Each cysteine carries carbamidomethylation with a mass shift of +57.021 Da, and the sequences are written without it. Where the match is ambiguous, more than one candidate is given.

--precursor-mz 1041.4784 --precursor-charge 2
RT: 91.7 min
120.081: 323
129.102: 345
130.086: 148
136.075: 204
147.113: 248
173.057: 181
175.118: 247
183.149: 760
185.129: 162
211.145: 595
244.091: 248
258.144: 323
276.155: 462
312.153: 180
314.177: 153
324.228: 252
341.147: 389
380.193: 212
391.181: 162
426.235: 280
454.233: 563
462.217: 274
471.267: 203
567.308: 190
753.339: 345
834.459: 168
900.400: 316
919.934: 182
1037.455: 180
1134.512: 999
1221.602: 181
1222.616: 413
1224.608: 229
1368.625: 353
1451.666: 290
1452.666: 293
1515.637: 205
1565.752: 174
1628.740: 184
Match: N(deam)GAPIIM(ox)SFPHFYQADEK
Probability correct: 98%
Intensity explained: 75%
Cleavages seen: 14 of 17
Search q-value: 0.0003
Protein match: Lysosome membrane protein 2 (Scarb2, P27615)
Location: 331-348
Species: Rattus norvegicus
Ions assigned:
- 120.081: imm F
- 129.102: y1-H2O
- 130.086: y1-NH3
- 136.075: imm Y
- 147.113: y1
- 173.057: b2
- 183.149: internal PI-CO
- 211.145: internal PI
- 244.091: b3
- 258.144: y2-H2O
- 276.155: y2
- 324.228: internal PII
- 341.147: b4
- 391.181: y3
- 426.235: a5
- 454.233: b5
- 462.217: y4
- 567.308: b6
- 753.339: y6
- 900.400: y7
- 919.934: y15^2+
- 1037.455: y8
- 1134.512: y9
- 1368.625: y11
- 1515.637: y12
- 1628.740: y13

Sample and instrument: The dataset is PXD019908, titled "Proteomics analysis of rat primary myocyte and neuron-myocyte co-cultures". The sample comes from Rattus norvegicus. Proteins were subjected to digestion with trypsin. Data acquired on Q Exactive.